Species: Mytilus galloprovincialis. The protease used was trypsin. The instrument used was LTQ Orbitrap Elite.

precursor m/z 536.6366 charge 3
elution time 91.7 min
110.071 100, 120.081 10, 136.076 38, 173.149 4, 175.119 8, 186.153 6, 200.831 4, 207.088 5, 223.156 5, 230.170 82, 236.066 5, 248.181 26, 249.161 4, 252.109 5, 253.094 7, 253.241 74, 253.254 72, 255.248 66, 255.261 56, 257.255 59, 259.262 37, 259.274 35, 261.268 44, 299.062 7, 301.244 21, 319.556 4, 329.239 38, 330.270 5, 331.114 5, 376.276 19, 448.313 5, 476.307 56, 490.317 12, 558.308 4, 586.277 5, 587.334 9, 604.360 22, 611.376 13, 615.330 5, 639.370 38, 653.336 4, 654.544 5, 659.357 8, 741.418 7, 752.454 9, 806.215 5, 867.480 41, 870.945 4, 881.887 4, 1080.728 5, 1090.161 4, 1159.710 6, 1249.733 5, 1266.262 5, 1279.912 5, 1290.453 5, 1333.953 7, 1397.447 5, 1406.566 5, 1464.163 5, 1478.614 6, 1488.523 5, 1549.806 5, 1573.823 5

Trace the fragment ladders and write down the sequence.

The precursor ion at m/z 536.6366 carries charge 3+, so its neutral mass is 1606.888 Da.

From a start of water plus a proton (19.018), the y ions read from the C-terminal end:
y1 376.276: +357.258 = K(+229.16)
y2 490.317: +114.041 = N
y3 604.360: +114.043 = N
y4 741.418: +137.058 = H
Delta (MH+ - last y): 866.48 = a gap (residues unknown)

With a proton (1.007) as the starting point, the b ladder from the N-terminus reads:
b1 329.239: +328.232 = V with the terminal +229.16
b2 476.307: +147.068 = F
b3 639.370: +163.063 = Y
b4 752.454: +113.084 = L/I
b5 867.480: +115.026 = D

The peptide matched here is (tmt)-VFYIDHNNK(tmt); its mass is calculated as 1606.887 Da. These steps cannot tell L from I.

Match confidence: high, 99%
Interpreted peaks: {"imm(H)": 110.071, "imm(F)": 120.081, "imm(Y)": 136.076, "tag ion": 230.170, "a1": 301.244, "b1": 329.239, "y1": 376.276, "a2": 448.313, "b2": 476.307, "y2": 490.317, "y3-17": 587.334, "y3": 604.360, "a3": 611.376, "b3": 639.370, "y4": 741.418, "b4": 752.454, "b5": 867.480}